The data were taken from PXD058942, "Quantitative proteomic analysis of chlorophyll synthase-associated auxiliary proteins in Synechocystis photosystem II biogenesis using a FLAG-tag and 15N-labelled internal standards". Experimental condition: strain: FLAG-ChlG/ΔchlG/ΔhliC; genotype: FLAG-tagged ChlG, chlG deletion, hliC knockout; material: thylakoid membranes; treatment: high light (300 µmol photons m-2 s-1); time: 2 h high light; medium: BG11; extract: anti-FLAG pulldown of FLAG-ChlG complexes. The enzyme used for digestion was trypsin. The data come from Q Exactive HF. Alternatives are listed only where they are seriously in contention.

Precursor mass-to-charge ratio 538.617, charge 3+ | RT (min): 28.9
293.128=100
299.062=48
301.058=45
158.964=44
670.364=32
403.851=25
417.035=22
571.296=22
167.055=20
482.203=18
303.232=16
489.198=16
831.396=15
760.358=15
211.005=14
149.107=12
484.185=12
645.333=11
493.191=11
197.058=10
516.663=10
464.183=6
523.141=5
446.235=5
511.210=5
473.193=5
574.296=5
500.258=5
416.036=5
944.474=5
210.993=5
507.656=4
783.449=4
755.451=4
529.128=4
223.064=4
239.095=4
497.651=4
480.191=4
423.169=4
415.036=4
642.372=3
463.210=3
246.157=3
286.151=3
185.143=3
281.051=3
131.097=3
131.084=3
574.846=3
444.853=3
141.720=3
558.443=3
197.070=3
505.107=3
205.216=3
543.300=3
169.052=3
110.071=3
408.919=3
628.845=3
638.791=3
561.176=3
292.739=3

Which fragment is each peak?
y2 (246.157); b5++ (286.151); y4 (446.235); b4 (500.258); a5 (543.300); b5 (571.296); y5 (574.296); a6 (642.372); y6 (645.333); b6 (670.364); a7 (755.451); y7 (760.358); b7 (783.449); y8 (831.396); y9 (944.474)

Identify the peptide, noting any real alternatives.
RQSQAVIADAQAEAR [99%]

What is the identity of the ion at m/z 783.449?
The annotation at m/z 783.449 is b7, which stands for the first 7 residues (RQSQAVI), charge 1+.

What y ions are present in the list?
y2, y4, y5, y6, y7, y8 and y9.

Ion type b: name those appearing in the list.
b4, b5, b6 and b7.

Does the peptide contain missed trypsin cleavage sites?
Yes, 1: after R1.